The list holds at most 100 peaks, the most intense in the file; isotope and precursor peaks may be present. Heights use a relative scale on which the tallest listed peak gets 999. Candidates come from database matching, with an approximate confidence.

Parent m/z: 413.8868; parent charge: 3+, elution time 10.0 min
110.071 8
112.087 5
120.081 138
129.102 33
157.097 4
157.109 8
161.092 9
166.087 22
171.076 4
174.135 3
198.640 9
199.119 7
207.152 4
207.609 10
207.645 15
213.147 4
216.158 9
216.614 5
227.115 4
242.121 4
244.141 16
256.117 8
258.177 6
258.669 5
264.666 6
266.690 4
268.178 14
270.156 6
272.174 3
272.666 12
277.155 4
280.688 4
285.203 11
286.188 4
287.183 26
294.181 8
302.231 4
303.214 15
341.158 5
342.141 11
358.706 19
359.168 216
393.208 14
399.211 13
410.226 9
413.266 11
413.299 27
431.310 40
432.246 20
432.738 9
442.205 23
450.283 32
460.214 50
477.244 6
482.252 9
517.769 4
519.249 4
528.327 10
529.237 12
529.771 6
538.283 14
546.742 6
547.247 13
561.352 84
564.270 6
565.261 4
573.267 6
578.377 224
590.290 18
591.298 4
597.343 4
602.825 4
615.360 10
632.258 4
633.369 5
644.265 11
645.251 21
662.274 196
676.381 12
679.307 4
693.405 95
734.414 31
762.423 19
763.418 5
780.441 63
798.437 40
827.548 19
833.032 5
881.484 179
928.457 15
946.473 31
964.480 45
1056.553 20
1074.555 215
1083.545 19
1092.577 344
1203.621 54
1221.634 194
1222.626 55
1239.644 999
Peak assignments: y_1 at 166.087, y_2 at 294.181, y_3 at 450.283, y_4 at 578.377, y_5 at 693.405, y_6 at 780.441, y_7 at 881.484, y_9 at 1083.545, b_2 at 244.141, b_3 at 359.168, b_4 at 460.214, b_5 at 547.247, b_6 at 662.274, b_8 at 946.473, y_2-17 at 277.155, y_4-17 at 561.352, y_5-17 at 676.381, y_6-18 at 762.423, b_2-17 at 227.115, b_3-18 at 341.158, b_3-17 at 342.141, b_4-18 at 442.205, b_5-18 at 529.237, b_6-18 at 644.265, b_6-17 at 645.251, b_8-18 at 928.457, b_9-18 at 1056.553, a_5 at 519.249, precursor at 1239.644, KR internal at 285.203, KRK internal at 413.299, DKRK internal at 528.327, imm. R-17 at 112.087, imm. F at 120.081
Sequences that fit:
- RSDTSDKRKF (prob. 99%)
Calculated monoisotopic mass: 1238.6367 Da
Precursor error: +1.5 ppm
Intensity explained: 63%
Bonds covered: 9 of 9
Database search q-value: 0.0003
Protein match: Interferon-induced GTP-binding protein Mx1 (MX1, P20591)
Position in protein: 633-642
Residues whose order the peaks leave open: none

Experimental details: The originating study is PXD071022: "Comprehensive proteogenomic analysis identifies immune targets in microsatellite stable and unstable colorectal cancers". Sample: Homo sapiens. Sample conditions: material: primary tumor tissue (colon); clinical group: colorectal adenocarcinoma; extract: HLA class I peptides (W6/32 immunoprecipitation). Protease digestion: not performed. The peptides were measured on Orbitrap Ascend.